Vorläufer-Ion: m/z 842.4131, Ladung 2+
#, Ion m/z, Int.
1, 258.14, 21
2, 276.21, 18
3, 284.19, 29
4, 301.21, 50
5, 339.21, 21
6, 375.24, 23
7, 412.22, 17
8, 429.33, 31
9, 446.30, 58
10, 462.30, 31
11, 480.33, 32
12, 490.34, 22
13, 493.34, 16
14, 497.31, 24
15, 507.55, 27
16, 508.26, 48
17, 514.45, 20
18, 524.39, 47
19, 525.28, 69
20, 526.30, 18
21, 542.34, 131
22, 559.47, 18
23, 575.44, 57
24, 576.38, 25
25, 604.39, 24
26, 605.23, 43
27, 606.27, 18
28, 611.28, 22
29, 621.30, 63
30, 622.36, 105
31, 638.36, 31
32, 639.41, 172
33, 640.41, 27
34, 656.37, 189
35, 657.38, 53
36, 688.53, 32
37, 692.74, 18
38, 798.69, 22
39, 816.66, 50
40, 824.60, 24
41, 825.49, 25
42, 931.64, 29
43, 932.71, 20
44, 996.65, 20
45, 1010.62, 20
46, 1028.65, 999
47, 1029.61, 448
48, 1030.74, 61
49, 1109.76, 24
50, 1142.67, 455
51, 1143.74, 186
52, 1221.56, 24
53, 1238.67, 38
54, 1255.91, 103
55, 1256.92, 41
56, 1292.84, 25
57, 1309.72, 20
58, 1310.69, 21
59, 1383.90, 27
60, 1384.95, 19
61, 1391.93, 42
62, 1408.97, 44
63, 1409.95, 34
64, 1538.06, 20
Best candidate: NGEQLNPDQLEAVEK 0.99
Calculated monoisotopic mass: 1682.8111 Da
Precursor error: +0.3 ppm
Backbone bonds with an ion: 11 of 14
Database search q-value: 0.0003
Source protein: Caprin family member 2 (Caprin2, A0ABK0M449)
Precursor neutral mass: 1682.812 Da
Order not shown by the fragments: N1-E3, E14-K15
Interpreted peaks: 276.21 (y2); 375.24 (y3); 446.30 (y4); 575.44 (y5); 688.53 (y6); 816.66 (y7); 931.64 (y8); 1028.65 (y9); 1142.67 (y10); 1255.91 (y11); 1383.90 (y12); 301.21 (b3); 542.34 (b5); 656.37 (b6); 996.65 (b9); 1109.76 (b10); 1238.67 (b11); 1309.72 (b12); 1010.62 (y9-H2O); 284.19 (b3-NH3); 412.22 (b4-NH3); 524.39 (b5-H2O); 525.28 (b5-NH3); 638.36 (b6-H2O); 639.41 (b6-NH3); 1221.56 (b11-NH3); 526.30 (b5-NH3 isotope); 576.38 (y5 isotope); 640.41 (b6-NH3 isotope); 657.38 (b6 isotope); 932.71 (y8 isotope); 1029.61 (y9 isotope); 1143.74 (y10 isotope); 1256.92 (y11 isotope); 1384.95 (y12 isotope)

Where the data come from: Species sampled: Rattus norvegicus. Recorded for this sample: strain: CHO; material: cells; genotype: stable expression of RNG140-GFP; treatment: anti-GFP immunoprecipitation; extract: immunoprecipitate, in-gel trypsin digest. Digestion of the proteins employed trypsin. Instrument | LTQ Orbitrap Elite. Low-resolution MS/MS; allow 0.5 m/z on fragment masses.